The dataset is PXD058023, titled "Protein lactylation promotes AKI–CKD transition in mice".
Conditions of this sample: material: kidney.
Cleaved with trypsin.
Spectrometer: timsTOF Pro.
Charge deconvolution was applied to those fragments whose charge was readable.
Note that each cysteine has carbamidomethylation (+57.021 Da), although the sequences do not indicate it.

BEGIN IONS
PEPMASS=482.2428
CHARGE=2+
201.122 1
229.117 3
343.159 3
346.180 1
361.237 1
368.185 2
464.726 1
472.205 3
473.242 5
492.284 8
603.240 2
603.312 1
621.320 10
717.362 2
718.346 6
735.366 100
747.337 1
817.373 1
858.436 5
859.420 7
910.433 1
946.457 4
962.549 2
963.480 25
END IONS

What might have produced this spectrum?
- DINEMK[hydroxyisobutyryl]K - 0.90

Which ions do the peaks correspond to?
201.122: a2
229.117: b2
343.159: b3
346.180: MK[hydroxyisobutyryl] internal
361.237: y2
368.185: y5++
472.205: b4
473.242: precursor-H2O++
492.284: y3
603.240: b5
603.312: y4-H2O
621.320: y4
717.362: y5-H2O
718.346: y5-NH3
735.366: y5
817.373: b6
963.480: precursor

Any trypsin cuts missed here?
No.

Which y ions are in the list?
y2, y3, y4 and y5.